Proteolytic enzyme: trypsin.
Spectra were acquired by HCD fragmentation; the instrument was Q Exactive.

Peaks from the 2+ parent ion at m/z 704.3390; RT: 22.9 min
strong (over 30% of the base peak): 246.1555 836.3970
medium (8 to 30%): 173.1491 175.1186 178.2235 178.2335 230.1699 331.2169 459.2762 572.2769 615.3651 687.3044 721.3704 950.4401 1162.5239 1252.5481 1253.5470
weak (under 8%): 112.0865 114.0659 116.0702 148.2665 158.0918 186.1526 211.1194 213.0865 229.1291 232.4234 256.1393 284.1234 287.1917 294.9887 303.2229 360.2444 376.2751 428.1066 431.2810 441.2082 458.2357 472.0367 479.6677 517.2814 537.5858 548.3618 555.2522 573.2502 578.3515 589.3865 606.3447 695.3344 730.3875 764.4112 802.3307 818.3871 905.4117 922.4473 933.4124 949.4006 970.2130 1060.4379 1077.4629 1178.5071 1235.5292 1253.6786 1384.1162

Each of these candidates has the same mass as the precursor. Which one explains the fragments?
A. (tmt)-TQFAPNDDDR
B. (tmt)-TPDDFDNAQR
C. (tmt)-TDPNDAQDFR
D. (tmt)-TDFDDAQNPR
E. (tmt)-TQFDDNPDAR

(tmt)-TQFDDNPDAR, choice E.

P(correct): 0.99
Ion assignments:
m/z 112.0865: imm. R-NH3
m/z 158.0918: y1-NH3
m/z 175.1186: y1
m/z 213.0865: PD internal
m/z 229.1291: y2-NH3
m/z 230.1699: tag ion
m/z 246.1555: y2
m/z 284.1234: PDA internal
m/z 303.2229: a1
m/z 331.2169: b1
m/z 431.2810: a2
m/z 441.2082: y4-NH3
m/z 458.2357: y4
m/z 459.2762: b2
m/z 555.2522: y5-NH3
m/z 572.2769: y5
m/z 578.3515: a3
m/z 606.3447: b3
m/z 687.3044: y6
m/z 695.3344: precursor-H2O²⁺
m/z 721.3704: b4
m/z 802.3307: y7
m/z 818.3871: b5-H2O
m/z 836.3970: b5
m/z 922.4473: a6
m/z 933.4124: b6-NH3
m/z 949.4006: y8
m/z 950.4401: b6
m/z 1060.4379: y9-NH3
m/z 1077.4629: y9
m/z 1162.5239: b8